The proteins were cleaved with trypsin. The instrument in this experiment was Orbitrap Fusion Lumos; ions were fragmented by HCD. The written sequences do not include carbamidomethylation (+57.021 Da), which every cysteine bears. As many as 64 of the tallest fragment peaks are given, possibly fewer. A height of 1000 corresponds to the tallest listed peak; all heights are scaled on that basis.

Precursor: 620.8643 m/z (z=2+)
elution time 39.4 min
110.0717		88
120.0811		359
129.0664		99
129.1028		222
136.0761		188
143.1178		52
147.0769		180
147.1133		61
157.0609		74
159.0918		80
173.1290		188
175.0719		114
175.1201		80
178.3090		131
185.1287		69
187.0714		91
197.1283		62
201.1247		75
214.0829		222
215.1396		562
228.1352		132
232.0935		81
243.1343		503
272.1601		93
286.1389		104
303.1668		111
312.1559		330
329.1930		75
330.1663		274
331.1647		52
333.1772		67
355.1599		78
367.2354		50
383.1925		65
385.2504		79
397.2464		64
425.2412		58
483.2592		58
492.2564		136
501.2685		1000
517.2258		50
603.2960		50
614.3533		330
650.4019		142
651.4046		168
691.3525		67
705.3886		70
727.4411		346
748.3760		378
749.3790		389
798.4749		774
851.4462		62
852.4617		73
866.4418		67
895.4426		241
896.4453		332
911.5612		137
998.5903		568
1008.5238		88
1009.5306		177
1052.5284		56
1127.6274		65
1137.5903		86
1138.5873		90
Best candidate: no reliable match
Precursor neutral mass: 1239.714 Da